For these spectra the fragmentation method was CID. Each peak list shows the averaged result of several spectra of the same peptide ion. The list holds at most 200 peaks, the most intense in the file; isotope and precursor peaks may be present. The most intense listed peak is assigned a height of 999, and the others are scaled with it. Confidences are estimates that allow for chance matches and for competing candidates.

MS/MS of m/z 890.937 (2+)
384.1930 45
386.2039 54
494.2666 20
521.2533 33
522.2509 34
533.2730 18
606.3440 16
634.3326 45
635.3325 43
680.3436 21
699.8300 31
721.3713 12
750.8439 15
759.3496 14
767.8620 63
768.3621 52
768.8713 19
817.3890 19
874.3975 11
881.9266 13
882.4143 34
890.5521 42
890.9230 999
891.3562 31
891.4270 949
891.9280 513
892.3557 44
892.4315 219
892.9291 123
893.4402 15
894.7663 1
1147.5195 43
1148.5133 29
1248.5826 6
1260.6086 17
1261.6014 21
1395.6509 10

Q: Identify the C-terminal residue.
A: Arginine (R)

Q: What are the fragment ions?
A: 386.2039 -> y3, 533.2730 -> y4, 680.3436 -> y5, 817.3890 -> y6, 1147.5195 -> y9, 1260.6086 -> y10, 767.8620 -> y12++, 384.1930 -> b3, 521.2533 -> b4, 634.3326 -> b5, 721.3713 -> b6, 1248.5826 -> b10, 1395.6509 -> b11, 522.2509 -> y8-NH3++, 759.3496 -> y12-NH3++, 606.3440 -> a5, 881.9266 -> precursor-H2O++, 882.4143 -> precursor-NH3++, 890.9230 -> precursor++, 768.3621 -> y12++ 13C, 768.8713 -> y12++ 13C2, 891.4270 -> precursor++ 13C, 891.9280 -> precursor++ 13C2, 892.4315 -> precursor++ 13C3, 1148.5133 -> y9 13C, 1261.6014 -> y10 13C

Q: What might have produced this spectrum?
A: FVHHLSENHFFPNR
Probability correct: 99%

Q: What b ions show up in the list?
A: b3, b4, b5, b6, b10 and b11.

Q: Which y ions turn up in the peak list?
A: y3, y4, y5, y6, y9, y10 and y12.

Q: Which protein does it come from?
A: Bifunctional aspartokinase/homoserine dehydrogenase 1, chloroplastic (AKHSDH1, P49079), residues 634 to 647.